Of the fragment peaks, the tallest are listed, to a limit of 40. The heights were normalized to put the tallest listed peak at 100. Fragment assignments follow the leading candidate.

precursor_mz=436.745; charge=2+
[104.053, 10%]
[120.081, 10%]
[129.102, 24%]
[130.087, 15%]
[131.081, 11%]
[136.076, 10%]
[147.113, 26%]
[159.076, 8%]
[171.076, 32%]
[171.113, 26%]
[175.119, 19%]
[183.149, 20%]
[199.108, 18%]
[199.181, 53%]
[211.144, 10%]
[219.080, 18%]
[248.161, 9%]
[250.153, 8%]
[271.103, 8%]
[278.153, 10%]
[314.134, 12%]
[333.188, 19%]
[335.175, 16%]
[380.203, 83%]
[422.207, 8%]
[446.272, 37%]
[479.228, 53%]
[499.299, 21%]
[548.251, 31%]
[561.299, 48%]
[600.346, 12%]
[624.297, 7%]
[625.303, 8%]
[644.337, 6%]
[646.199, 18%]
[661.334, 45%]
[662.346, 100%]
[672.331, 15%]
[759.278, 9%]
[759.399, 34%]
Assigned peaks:
  175.119 y(1)
  333.188 y(3)
  446.272 y(4)
  561.299 y(5)
  662.346 y(6)
  759.399 y(7)
  380.203 y(7)^2
  211.144 b(2)
  644.337 y(6)-18
  183.149 a(2)
  131.081 int(AS-28)
  159.076 int(AS)
  171.113 int(PT-28)
  199.108 int(PT)
  314.134 int(PTD)
Top candidate: LPTDIASR (99%)
Elemental formula: C37H65N11O13
Monoisotopic mass: 871.4763 Da
Cleavages seen: 6 of 7
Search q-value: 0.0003
Precursor neutral mass: 871.475 Da
Order not fixed by the main ion series: A6-S7

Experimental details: Peptides were produced with trypsin as the protease. Tandem mass spectra were obtained on Q Exactive HF by means of HCD fragmentation.